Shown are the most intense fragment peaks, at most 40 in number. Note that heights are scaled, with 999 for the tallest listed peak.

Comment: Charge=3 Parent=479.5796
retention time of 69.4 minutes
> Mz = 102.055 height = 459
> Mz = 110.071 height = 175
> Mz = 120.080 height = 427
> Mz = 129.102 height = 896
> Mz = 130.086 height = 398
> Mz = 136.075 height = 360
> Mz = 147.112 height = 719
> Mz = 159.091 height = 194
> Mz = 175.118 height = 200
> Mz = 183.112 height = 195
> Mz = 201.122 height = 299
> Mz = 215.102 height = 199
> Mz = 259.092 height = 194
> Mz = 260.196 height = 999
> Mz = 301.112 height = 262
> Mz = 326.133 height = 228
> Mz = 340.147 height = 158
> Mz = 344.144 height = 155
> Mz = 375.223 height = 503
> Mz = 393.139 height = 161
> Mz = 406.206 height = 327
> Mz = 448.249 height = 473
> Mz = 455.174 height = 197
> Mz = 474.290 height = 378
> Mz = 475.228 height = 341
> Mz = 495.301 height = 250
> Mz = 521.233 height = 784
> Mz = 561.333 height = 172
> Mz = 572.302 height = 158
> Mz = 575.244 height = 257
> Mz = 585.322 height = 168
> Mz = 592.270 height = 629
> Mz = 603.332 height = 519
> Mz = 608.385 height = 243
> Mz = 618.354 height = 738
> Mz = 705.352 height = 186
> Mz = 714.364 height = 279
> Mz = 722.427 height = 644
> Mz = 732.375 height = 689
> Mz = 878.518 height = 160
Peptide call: KYNDALEEVDLK
Estimated probability: 0.99
Mods: none
Molecular formula: C63H101N15O23
Calculated monoisotopic mass: 1435.7195 Da
Precursor mass error: -1.7 ppm
Cleavages seen: 9 of 11
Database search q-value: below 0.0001
Source protein: Endoplasmic reticulum transmembrane protein (MEDL_29477, A0A8S3S1G2)
Observed mass: 1435.717 Da
Interpreted peaks: 102.055 = imm(E); 129.102 = y1-H2O; 130.086 = y1-NH3; 136.075 = imm(Y); 147.112 = y1; 215.102 = internal VD; 259.092 = internal EE; 260.196 = y2; 301.112 = internal NDA; 326.133 = internal EVD-H2O; 344.144 = internal EVD; 375.223 = y3; 393.139 = internal YND; 406.206 = b3; 474.290 = y4; 521.233 = b4; 575.244 = b5-NH3; 585.322 = y5-H2O; 592.270 = b5; 603.332 = y5; 705.352 = b6; 714.364 = y6-H2O; 732.375 = y6

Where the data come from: Species: Mytilus edulis. Sample details: material: digestive gland mitochondria; extract: phosphoprotein enrichment; treatment: hypoxia-reoxygenation (10 min anoxia, 15 min reoxygenation). Enzyme: trypsin. MS/MS acquired on Q Exactive.